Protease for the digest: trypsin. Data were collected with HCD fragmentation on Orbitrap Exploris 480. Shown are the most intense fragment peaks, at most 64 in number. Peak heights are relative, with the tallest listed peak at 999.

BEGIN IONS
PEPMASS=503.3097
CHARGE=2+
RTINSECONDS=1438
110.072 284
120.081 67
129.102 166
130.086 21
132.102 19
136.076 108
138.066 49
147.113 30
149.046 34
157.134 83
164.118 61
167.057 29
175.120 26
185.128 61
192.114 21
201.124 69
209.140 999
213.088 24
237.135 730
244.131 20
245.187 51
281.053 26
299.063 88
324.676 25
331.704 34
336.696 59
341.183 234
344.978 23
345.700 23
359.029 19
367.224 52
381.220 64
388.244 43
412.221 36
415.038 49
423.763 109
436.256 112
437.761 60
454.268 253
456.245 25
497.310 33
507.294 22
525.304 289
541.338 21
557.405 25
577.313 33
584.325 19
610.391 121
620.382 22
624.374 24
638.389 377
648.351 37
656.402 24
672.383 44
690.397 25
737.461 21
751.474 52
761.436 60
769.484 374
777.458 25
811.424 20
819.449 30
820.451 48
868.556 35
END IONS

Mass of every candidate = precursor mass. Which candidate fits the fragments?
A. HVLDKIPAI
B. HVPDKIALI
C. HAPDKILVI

(B)
The number of matched b and y ions is 6 for A, 12 for B and 3 for C.

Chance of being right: 0.99
Assignments:
110.072: immonium H
132.102: y1
157.134: internal IA-CO
185.128: internal IA
209.140: a2
213.088: internal PD
237.135: b2
244.131: internal DK
245.187: y2
336.696: b6-H2O 2+
341.183: internal PDK
345.700: b6 2+
381.220: b7 2+
437.761: b8 2+
454.268: internal PDKI
525.304: internal PDKIA
557.405: y5
577.313: b5
638.389: internal PDKIAL
672.383: b6-H2O
690.397: b6
751.474: y7-H2O
761.436: b7
769.484: y7
868.556: y8